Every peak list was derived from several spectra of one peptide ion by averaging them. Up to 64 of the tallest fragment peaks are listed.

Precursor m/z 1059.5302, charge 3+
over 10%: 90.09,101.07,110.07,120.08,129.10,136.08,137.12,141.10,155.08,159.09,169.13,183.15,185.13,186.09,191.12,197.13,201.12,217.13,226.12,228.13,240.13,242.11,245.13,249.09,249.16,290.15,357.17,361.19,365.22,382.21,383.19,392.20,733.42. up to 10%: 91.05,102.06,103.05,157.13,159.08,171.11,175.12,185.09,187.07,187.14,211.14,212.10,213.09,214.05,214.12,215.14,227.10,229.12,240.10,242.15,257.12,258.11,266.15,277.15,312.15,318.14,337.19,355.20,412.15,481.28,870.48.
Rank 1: AAFAFPAPVANVESDVGC[+58.0055]LELFHGPTLAFK
Confidence in the match: 0.60
Could also be: another sequence or form (confidence 0.40)
What each peak is: 102.06 Imm-E | 110.07 Imm-H | 120.08 Imm-F | 129.10 y1-18 | 266.15 int. PAP | 277.15 y2-17 | 290.15 b3 | 361.19 b4 | 365.22 y3 | 382.21 int. PVAN | 481.28 int. PVANV | 733.42 y7 | 870.48 y8

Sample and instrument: Species sampled: Escherichia coli. Fragmented by HCD.